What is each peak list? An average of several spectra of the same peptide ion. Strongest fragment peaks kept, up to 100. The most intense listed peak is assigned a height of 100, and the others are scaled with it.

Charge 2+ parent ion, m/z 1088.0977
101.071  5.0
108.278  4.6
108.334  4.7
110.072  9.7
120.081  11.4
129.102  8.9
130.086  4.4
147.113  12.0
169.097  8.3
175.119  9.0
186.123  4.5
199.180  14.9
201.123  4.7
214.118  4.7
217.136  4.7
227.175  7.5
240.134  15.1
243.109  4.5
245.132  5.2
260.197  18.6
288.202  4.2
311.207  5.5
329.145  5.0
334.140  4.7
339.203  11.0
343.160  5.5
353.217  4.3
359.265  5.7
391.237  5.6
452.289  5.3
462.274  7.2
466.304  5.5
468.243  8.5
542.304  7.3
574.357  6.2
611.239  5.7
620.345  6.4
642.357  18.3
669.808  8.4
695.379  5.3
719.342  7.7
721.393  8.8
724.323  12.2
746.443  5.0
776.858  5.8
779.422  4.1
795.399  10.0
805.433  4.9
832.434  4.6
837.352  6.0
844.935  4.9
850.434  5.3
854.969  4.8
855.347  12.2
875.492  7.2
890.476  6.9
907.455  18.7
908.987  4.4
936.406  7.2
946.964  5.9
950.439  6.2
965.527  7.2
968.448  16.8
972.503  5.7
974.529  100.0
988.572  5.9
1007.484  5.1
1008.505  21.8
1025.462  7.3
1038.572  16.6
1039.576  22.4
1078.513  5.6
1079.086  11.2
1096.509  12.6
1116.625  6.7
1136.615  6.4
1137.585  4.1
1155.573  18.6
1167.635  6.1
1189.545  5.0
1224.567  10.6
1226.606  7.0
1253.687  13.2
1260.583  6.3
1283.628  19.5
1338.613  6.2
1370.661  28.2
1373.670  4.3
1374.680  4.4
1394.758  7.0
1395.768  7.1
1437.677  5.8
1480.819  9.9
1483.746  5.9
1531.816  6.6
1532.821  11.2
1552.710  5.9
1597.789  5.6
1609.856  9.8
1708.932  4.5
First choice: PAAVEGGLHQIETASGAVLKAR
Match probability: 99%
Modified residues: none
Protein's organism: Escherichia coli
Residues whose order the peaks leave open: G6-L8, Q10-A14, S15-A17, L19-K20
Fragment annotation: {"1039.576": "y21(2+)", "240.134": "b3", "1079.086": "p-H2O(2+)", "339.203": "b4", "795.399": "b17(2+)", "1480.819": "y14", "110.072": "imm H", "175.119": "y1", "468.243": "b5", "169.097": "b2", "965.527": "b20(2+)", "311.207": "a4", "695.379": "b8", "101.071": "imm Q", "844.935": "b18(2+)", "832.434": "b9", "1374.680": "b14"}

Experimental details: The material is from Escherichia coli. Method used for fragmentation: HCD.